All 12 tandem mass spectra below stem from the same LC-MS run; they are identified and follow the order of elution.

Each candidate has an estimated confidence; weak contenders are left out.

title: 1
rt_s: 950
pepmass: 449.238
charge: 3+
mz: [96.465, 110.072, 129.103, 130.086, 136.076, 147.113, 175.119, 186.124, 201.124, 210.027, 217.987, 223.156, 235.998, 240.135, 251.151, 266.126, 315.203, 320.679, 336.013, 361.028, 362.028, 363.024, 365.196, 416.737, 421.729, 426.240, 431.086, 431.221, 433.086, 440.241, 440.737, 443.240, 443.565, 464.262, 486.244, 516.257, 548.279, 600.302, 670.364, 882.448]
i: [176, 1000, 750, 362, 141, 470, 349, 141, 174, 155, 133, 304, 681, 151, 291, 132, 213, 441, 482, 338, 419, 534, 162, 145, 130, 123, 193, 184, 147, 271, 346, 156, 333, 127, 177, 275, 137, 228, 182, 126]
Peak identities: immonium H 110.07 | y1-H2O 129.10 | y1 147.11 | y1-NH3 130.09 | p-NH3+++ 443.57 | a2 223.16 | b2 251.15 | b9++ 516.26 | b11++ 600.30 | y3 315.20 | y2-NH3 201.12 | b3 365.20 | p-H2O+++ 443.24 | y10++ 548.28 | b4 464.26 | y8 882.45 | y4-NH3 426.24
Assignment: HINVNSTHQPAK
Conf.: 90%
Calculated monoisotopic mass: 1344.6898 Da | Species: Pristionchus pacificus

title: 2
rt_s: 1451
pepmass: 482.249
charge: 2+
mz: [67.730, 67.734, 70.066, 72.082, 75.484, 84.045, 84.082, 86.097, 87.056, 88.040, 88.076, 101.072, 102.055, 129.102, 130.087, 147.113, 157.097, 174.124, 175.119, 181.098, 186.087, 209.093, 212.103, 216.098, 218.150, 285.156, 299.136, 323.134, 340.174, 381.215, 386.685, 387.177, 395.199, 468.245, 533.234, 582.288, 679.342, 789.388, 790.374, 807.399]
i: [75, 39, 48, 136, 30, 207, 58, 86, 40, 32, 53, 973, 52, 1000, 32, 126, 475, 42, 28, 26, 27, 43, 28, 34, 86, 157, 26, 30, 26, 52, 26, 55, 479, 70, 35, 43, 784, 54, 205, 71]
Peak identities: a2 129.10 | immonium Q 101.07 | y6 679.34 | y7-H2O++ 395.20 | b2 157.10 | immonium Q-NH3 84.05 | y7-NH3 790.37 | b3 285.16 | immonium V 72.08 | y1 147.11 | y2 218.15 | y7 807.40 | y4 468.25 | immonium K-NH3 84.08 | y7-H2O 789.39 | y3 381.22 | immonium P 70.07 | y5 582.29 | immonium N 87.06 | internal-PNSYA 533.23 | y1-NH3 130.09 | internal-PN 212.10 | y6++ 340.17 | internal-PNS 299.14
Assignment: GVQPNSYAK
Conf.: 99%
Calculated monoisotopic mass: 962.4821 Da

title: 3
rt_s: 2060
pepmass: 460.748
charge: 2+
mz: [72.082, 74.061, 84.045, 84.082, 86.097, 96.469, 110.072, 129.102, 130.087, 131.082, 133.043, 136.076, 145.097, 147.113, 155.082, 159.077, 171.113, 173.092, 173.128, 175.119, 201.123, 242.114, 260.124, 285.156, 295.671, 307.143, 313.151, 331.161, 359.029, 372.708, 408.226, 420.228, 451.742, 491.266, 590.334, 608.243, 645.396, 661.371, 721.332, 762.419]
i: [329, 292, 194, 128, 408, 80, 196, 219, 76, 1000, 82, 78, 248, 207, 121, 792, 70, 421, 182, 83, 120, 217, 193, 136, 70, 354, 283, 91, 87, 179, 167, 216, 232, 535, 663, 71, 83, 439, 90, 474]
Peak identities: a2 131.08 | b2 159.08 | y5 590.33 | y4 491.27 | y7 762.42 | y6 661.37 | internal-AT 173.09 | immonium L/I 86.10 | y2 307.14 | immonium V 72.08 | immonium T 74.06 | b4-H2O 313.15 | internal-AT-CO 145.10 | p-H2O++ 451.74 | y1-H2O 129.10 | b3-H2O 242.11 | y3 420.23 | y1 147.11 | b3 260.12 | y7-H2O++ 372.71 | y8-H2O++ 408.23 | immonium K-NH3 84.08 | internal-AT-H2O 155.08 | b4 331.16 | immonium C(cam) 133.04 | y1-NH3 130.09 | y5++ 295.67 | internal-AV 171.11
Assignment: SATAVALC[+57.0215]K
Conf.: 99%
Calculated monoisotopic mass: 919.4797 Da

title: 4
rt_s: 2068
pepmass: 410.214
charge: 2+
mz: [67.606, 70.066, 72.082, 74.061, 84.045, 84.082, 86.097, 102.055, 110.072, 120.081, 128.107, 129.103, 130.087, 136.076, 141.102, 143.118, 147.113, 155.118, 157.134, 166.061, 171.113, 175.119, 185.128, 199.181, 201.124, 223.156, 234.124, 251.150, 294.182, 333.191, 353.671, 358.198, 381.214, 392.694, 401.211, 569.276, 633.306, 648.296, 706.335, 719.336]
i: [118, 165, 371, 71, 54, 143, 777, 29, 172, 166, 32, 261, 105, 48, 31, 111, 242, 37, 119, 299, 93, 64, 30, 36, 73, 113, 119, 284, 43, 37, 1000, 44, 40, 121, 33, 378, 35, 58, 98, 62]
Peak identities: y6++ 353.67 | immonium L/I 86.10 | y5 569.28 | b2 251.15 | y1-H2O 129.10 | y1 147.11 | immonium H 110.07 | immonium F 120.08 | immonium K-NH3 84.08 | a2 223.16 | y1-NH3 130.09 | y6 706.34 | y2 294.18 | y3 381.21 | p-H2O++ 401.21
Assignment: IHGMSFK
Conf.: 99%
Calculated monoisotopic mass: 818.4109 Da

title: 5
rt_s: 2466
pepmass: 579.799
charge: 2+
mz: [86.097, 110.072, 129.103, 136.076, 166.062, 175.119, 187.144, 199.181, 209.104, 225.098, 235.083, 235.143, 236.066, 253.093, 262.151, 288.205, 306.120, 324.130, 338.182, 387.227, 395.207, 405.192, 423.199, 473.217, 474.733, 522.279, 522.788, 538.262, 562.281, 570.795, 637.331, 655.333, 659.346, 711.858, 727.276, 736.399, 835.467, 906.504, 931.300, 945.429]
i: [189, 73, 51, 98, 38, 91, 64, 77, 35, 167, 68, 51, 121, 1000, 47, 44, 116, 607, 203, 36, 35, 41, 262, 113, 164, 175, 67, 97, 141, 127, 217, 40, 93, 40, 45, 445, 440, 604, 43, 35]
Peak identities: b2 253.09 | b3 324.13 | y8 906.50 | y6 736.40 | y7 835.47 | b4 423.20 | y5 637.33 | y2 338.18 | a2 225.10 | p-H2O++ 570.80 | b3-H2O 306.12 | immonium Y 136.08 | y4 538.26 | y1 175.12 | immonium H 110.07 | b2-H2O 235.08 | b4-H2O 405.19 | internal-HA 209.10 | a4 395.21
Assignment: DHAVVVAEYR
Conf.: 99%
Calculated monoisotopic mass: 1157.5829 Da

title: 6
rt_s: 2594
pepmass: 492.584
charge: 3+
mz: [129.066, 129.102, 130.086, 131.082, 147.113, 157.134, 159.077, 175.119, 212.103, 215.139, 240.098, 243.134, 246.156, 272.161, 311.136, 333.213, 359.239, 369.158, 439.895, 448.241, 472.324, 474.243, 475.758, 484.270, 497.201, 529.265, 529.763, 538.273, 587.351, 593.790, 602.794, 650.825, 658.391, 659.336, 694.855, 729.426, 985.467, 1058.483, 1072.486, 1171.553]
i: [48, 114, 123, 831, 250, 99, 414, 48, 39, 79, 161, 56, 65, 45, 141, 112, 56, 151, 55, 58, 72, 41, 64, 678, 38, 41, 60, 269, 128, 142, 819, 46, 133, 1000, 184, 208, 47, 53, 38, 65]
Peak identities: y11++ 659.34 | a2 131.08 | y10++ 602.79 | b2 159.08 | y9++ 538.27 | y1 147.11 | y12++ 694.86 | y10-H2O++ 593.79 | y1-NH3 130.09 | y1-H2O 129.10 | y3 333.21 | internal-IE-CO 215.14 | y9-NH3++ 529.76 | y4 448.24 | internal-IE 243.13 | y11+++ 439.90 | y11-NH3++ 650.83 | b3 272.16 | y8++ 474.24 | b5 529.27
Assignment: SAIEQVERDDSVK
Conf.: 99%
Calculated monoisotopic mass: 1474.7264 Da | Species: Pristionchus pacificus

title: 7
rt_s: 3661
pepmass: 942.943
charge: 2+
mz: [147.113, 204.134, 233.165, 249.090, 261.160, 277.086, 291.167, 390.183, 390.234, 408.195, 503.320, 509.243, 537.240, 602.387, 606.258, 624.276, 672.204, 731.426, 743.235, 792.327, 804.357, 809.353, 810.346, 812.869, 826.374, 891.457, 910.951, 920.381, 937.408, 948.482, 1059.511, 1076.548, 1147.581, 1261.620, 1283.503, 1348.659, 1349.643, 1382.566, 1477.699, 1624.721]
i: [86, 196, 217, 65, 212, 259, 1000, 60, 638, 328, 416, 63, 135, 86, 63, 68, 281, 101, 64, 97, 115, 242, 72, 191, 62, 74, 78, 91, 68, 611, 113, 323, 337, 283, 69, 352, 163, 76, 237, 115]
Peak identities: y3 291.17 | y4 390.23 | y9 948.48 | y5 503.32 | y13 1348.66 | y11 1147.58 | b3 408.20 | y10 1076.55 | y12 1261.62 | internal-M[+15.9949]E 277.09 | b7 809.35 | y14 1477.70 | a2 233.17 | b2 261.16 | y2 204.13 | y15++ 812.87 | b4 537.24 | y15-NH3++ 804.36 | y15 1624.72 | y10-NH3 1059.51 | y7 731.43 | b7-NH3 792.33 | b8-NH3 920.38 | y6 602.39 | y1 147.11 | p-CH4SO++ 910.95 | b12 1382.57 | y8 891.46 | b11 1283.50 | b8 937.41 | b5 624.28 | internal-M[+15.9949]E-CO 249.09 | b5-H2O 606.26 | a4 509.24 | b3-H2O 390.18
Assignment: FIM[+15.9949]ESNAQGC[+57.0215]EVIVSGK
Conf.: 99%
Calculated monoisotopic mass: 1883.8757 Da | Species: Pristionchus pacificus

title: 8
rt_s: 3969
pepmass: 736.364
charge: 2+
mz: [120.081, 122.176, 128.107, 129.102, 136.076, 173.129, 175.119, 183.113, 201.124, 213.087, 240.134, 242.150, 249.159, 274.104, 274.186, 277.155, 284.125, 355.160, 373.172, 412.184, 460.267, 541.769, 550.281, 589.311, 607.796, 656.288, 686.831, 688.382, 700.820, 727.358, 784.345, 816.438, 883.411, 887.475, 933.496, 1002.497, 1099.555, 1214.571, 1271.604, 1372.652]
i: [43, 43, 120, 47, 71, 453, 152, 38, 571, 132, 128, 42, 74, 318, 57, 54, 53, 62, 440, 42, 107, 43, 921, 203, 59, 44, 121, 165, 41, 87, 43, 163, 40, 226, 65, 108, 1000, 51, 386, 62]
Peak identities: y9 1099.56 | y9++ 550.28 | b2 201.12 | a2 173.13 | b4 373.17 | y11 1271.60 | internal-TGD 274.10 | y7 887.48 | y4 589.31 | y5 688.38 | y6 816.44 | y1 175.12 | internal-DP 213.09 | b3-H2O 240.13 | y12++ 686.83 | y8 1002.50 | y3 460.27 | p-H2O++ 727.36 | b4-H2O 355.16 | y12 1372.65 | y10++ 607.80 | y2 274.19 | internal-PDA 284.13 | y10 1214.57 | b7 656.29 | b8 784.35 | y9-NH3++ 541.77 | internal-PDAQ 412.18 | b9 883.41 | b2-H2O 183.11
Assignment: VTGDPDAQVEWVR
Conf.: 99%
Calculated monoisotopic mass: 1470.7103 Da | Species: Pristionchus pacificus

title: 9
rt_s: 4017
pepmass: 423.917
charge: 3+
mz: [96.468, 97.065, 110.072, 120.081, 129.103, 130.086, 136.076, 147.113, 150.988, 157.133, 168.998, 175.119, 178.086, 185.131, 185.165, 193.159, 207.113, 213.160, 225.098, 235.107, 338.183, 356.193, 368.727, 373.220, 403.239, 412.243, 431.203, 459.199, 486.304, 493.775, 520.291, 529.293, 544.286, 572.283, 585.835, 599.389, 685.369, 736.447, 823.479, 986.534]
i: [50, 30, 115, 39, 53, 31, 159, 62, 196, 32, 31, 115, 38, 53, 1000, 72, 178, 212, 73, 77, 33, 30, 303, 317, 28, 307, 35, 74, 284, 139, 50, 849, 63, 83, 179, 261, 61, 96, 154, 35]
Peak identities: a2 185.17 | y9++ 529.29 | y3 373.22 | y7++ 412.24 | y6++ 368.73 | y4 486.30 | y5 599.39 | b2 213.16 | y10++ 585.84 | internal-AY-CO 207.11 | immonium Y 136.08 | y7 823.48 | y8++ 493.78 | y1 175.12 | immonium H 110.07 | y6 736.45 | internal-AY 235.11 | internal-AYSH 459.20 | internal-SH 225.10 | internal-IA 185.13 | y9-H2O++ 520.29 | y8 986.53 | internal-SHL 338.18 | internal-IA-CO 157.13 | y3-NH3 356.19 | y7-H2O++ 403.24
Assignment: VIAYSHLLPTR
Conf.: 99%
Calculated monoisotopic mass: 1268.7241 Da

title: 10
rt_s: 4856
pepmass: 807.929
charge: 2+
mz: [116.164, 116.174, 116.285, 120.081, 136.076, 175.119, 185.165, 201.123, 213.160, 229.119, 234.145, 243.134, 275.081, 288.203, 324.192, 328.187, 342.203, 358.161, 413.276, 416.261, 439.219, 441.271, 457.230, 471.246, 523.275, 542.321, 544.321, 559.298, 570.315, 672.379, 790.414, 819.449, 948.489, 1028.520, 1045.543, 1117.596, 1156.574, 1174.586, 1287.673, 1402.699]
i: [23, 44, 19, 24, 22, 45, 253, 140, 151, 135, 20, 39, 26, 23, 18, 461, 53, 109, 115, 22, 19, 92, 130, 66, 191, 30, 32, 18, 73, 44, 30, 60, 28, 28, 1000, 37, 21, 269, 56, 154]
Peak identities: y8 1045.54 | b3 328.19 | y9 1174.59 | a2 185.17 | y8++ 523.28 | y11 1402.70 | b2 213.16 | internal-ID-CO 201.12 | internal-ID 229.12 | a4 413.28 | internal-DIE 358.16 | b4 441.27 | b5 570.32 | internal-IDIE 471.25 | y6 819.45 | y10 1287.67 | internal-IDI 342.20 | y1 175.12 | y5 672.38 | internal-IE 243.13 | y4 544.32 | a5 542.32 | y8-NH3 1028.52 | y7 948.49 | immonium F 120.08 | y2 288.20 | y3 416.26 | y9-H2O 1156.57
Assignment: VIDIEPEFQQQLR
Conf.: 99%
Calculated monoisotopic mass: 1613.8413 Da | Species: Pristionchus pacificus

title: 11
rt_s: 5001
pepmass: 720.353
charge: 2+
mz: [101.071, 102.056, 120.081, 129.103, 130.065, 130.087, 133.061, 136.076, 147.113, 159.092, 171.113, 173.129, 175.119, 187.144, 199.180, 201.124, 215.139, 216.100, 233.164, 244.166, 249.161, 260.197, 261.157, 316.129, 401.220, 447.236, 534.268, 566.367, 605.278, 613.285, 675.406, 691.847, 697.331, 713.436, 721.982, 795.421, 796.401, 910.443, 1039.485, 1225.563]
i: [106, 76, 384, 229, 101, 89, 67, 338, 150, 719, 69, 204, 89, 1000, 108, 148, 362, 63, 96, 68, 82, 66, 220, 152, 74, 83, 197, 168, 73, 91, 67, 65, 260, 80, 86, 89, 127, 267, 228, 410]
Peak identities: a2 187.14 | immonium W 159.09 | y9 1225.56 | b2 215.14 | immonium Y 136.08 | y7 910.44 | y5 697.33 | y1-H2O 129.10 | y8 1039.49 | y2 261.16 | y4 534.27 | internal-WE 316.13 | y1 147.11 | y6 796.40 | y9++ 613.29 | y1-NH3 130.09 | y3 447.24 | immonium E 102.06 | b3 401.22
Assignment: TLWENVYSWNK
Conf.: 99%
Calculated monoisotopic mass: 1438.6881 Da

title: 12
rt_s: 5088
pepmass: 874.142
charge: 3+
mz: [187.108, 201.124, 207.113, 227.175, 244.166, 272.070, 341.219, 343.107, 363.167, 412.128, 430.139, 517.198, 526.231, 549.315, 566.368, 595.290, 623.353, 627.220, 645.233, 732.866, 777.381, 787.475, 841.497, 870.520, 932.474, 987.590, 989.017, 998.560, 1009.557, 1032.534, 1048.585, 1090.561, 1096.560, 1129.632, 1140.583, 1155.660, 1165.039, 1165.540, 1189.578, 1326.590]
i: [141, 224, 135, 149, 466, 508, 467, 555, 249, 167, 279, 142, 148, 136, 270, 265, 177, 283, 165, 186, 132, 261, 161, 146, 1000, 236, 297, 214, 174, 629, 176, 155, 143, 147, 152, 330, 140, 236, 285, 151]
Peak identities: y2 244.17 | y7 787.48 | b3 363.17 | y9 987.59 | y18++ 998.56 | y15++ 841.50 | b4 526.23 | y20++ 1129.63 | a2 207.11
Assignment: AYQYVAQDPKDQLLLSPAYVIPK
Conf.: 90%
Calculated monoisotopic mass: 2619.3948 Da | Species: Pristionchus pacificus

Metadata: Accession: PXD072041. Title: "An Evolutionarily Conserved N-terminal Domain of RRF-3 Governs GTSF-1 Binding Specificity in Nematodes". Species in the dataset: Caenorhabditis briggsae and Pristionchus pacificus. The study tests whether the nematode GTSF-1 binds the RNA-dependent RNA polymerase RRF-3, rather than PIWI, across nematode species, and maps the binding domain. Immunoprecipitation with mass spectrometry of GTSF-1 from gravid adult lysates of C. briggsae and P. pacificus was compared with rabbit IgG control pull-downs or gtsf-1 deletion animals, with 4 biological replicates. The sample: material: whole animals (gravid adults); genotype: wild type; treatment: IgG control (rabbit IgG); time: adult; extract: immunoprecipitation. The proteins were cleaved with trypsin. For these measurements the instrument was Q Exactive Plus and fragmentation was done by HCD.